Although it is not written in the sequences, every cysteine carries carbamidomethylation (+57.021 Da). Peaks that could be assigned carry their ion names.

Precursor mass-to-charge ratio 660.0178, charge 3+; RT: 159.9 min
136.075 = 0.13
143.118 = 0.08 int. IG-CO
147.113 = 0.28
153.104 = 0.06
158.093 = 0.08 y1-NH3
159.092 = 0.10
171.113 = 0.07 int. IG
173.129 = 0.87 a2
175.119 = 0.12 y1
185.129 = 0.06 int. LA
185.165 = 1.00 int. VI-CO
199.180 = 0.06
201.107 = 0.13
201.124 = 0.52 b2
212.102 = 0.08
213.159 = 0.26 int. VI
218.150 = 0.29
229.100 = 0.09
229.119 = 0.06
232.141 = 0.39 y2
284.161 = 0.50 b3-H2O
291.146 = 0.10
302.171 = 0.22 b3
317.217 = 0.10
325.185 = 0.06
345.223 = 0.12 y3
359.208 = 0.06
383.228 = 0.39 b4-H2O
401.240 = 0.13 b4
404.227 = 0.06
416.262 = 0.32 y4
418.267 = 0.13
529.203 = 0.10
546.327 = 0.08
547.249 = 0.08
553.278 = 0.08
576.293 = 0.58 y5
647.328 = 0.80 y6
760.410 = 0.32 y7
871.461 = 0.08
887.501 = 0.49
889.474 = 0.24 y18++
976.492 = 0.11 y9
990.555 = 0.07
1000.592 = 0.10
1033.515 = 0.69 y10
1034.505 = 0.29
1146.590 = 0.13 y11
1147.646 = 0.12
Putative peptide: SITVIGGGFLGSELACALGR
Confidence in the match: 99%
Alternative assignments: none
Mods: only the fixed ones | Bonds covered: 13 of 19 | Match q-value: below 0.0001 | From protein: Apoptosis-inducing factor 1, mitochondrial (Aifm1, Q9Z0X1) | Residues: 301-320 | Species: Mus musculus | Observed mass: 1977.032 Da

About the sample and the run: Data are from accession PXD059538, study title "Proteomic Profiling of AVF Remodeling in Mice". Taxon: Mus musculus. The study examines early vascular remodeling after arteriovenous fistula (AVF) creation in mice. Inferior vena cava tissue was collected at postoperative day 7 from AVF and sham-operated male mice and profiled by proteomics to find differentially expressed proteins and pathways. The sample: material: inferior vena cava tissue; time: postoperative day 7. Digest: trypsin. Mass spectrometer: Q Exactive HF.